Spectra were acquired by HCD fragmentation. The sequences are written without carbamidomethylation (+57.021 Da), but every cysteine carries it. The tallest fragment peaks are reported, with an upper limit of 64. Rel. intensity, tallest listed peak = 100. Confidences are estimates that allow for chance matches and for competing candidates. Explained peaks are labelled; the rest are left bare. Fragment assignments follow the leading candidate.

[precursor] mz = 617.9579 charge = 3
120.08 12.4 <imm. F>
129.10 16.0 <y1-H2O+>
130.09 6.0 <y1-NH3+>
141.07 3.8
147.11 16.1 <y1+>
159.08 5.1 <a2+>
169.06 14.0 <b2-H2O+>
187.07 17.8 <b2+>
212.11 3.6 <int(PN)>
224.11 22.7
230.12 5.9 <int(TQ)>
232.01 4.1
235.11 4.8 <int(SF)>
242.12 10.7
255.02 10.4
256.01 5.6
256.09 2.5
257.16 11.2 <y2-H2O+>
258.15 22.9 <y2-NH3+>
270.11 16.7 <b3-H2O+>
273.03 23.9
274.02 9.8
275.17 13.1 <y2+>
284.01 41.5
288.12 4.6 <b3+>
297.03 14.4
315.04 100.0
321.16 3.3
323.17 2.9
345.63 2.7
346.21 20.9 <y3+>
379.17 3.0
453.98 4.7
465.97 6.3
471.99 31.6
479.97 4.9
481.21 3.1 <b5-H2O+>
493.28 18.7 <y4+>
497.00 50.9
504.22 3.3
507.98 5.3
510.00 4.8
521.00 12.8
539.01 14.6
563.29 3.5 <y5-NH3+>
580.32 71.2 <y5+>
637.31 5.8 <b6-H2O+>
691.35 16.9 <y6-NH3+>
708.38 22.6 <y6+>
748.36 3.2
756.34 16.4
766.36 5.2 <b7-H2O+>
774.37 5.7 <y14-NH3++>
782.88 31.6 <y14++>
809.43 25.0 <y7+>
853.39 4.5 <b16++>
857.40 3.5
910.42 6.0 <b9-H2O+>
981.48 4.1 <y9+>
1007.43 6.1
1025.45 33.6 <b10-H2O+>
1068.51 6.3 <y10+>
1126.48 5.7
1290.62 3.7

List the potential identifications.
1. EGTPNRESGDTQSFAQK - confident